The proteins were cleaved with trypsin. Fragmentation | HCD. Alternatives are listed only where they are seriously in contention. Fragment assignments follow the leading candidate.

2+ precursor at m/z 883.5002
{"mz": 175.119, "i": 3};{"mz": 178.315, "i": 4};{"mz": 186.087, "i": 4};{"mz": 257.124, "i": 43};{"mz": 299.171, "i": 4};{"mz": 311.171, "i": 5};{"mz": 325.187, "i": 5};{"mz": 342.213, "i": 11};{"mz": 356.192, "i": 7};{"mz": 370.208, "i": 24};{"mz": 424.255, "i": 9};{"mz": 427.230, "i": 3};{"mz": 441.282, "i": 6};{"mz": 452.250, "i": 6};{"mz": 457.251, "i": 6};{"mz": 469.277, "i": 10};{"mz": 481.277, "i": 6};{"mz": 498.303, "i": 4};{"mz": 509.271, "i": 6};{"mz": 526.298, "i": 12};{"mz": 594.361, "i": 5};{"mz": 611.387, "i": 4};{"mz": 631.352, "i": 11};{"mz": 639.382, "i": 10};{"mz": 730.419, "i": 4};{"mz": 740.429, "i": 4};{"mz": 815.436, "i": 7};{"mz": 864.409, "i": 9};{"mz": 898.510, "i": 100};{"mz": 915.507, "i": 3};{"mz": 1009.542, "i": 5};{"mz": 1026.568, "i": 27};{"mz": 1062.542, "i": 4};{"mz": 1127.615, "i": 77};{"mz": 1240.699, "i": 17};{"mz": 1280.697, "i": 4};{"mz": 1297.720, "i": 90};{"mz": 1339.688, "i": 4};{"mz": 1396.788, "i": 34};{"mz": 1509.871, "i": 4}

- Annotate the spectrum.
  {"y1": 175.12, "int(GQ)": 186.09, "b3": 257.12, "y3-NH3": 342.21, "b4": 370.21, "a5": 441.28, "b5-NH3": 452.25, "b5": 469.28, "a6": 498.30, "b6-NH3": 509.27, "b6": 526.30, "a7": 611.39, "y6": 631.35, "b7": 639.38, "y7": 730.42, "b8": 740.43, "y9": 898.51, "y10-NH3": 1009.54, "y10": 1026.57, "y11": 1127.62, "y12": 1240.70, "y13-NH3": 1280.70, "y13": 1297.72, "y14": 1396.79, "y15": 1509.87}

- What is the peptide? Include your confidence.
  AGQIVGITQPAVSNALAR
Estimated probability: 99%
Probable co-eluting peptide: AVGAQYLM(+15.99)VGSITPAGGR (2+, m/z 882.46): b4 299.17, b5 427.23, y5 457.25, y9 815.44